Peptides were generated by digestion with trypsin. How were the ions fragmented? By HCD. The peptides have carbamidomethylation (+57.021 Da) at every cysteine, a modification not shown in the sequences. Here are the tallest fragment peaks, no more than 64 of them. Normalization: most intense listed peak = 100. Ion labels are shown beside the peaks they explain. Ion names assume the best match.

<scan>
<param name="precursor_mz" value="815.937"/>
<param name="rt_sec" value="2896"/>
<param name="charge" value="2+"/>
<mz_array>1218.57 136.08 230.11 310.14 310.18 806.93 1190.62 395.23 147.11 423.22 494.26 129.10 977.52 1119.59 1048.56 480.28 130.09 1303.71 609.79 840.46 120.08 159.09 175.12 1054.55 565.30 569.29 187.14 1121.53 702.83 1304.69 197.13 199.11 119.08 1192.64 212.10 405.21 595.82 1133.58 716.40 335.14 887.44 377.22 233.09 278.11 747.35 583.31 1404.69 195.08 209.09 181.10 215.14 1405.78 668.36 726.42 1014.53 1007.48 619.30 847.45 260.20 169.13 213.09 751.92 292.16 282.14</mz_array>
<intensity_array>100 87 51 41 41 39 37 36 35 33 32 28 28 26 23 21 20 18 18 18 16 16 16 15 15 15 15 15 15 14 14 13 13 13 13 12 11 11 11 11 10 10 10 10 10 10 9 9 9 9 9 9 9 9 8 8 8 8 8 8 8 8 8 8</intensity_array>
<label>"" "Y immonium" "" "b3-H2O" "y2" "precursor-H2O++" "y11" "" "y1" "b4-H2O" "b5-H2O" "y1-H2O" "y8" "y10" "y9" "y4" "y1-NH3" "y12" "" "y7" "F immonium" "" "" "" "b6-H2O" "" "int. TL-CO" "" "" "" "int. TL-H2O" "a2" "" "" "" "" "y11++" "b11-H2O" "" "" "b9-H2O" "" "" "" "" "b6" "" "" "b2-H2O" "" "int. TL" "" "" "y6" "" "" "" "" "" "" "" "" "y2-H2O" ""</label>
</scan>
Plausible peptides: {"EPTLAAAHNFVGLYK": "very high, 99%"}
Modified residues: none | Calculated mass: 1629.8515 Da | Bond coverage: 10 of 14 | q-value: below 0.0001 | Precursor neutral mass: 1629.859 Da